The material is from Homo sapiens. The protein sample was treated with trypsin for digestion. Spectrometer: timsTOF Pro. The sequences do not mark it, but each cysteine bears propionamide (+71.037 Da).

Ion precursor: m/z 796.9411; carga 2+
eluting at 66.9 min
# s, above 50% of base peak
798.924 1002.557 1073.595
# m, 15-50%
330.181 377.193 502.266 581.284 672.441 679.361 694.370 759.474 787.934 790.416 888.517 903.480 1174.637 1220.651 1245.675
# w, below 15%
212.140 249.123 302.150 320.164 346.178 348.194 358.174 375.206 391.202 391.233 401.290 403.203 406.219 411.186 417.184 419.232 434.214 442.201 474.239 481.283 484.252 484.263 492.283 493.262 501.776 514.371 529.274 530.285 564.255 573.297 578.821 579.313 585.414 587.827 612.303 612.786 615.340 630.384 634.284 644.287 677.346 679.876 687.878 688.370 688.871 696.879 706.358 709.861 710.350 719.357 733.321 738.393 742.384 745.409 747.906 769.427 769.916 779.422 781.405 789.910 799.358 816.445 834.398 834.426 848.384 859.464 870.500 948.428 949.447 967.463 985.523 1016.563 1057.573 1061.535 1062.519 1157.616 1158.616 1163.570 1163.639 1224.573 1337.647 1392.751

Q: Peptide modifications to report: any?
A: Modifications to report: none.

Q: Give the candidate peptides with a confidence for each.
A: VTFATANESSALLIR (99%)

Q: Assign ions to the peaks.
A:
y_9: 1002.557
y_10: 1073.595
y_7: 759.474
y_8: 888.517
y_11: 1174.637
y_12: 1245.675
b_3-H2O: 330.181
y_6: 672.441
parent-H2O²⁺: 787.934
b_5-H2O: 502.266
y_3: 401.290
y_4: 514.371
y_11-H2O²⁺: 578.821
b_4: 419.232
y_13-H2O²⁺: 687.878
b_8: 834.398
b_6-H2O: 573.297
y_5: 585.414
y_11-NH3: 1157.616
y_13-NH3²⁺ iso1: 688.871
y_9-NH3: 985.523
y_14-H2O²⁺: 738.393
y_8-H2O: 870.500
y_9²⁺: 501.776
int. ATAN: 358.174
y_11²⁺: 587.827
b_3: 348.194
a_4: 391.233
int. TFA-H2O: 302.150
int. TFA: 320.164
y_11-NH3²⁺: 579.313
y_13-NH3²⁺: 688.370
y_9-NH3²⁺: 493.262
y_13: 1392.751
y_13²⁺: 696.879
int. TF: 249.123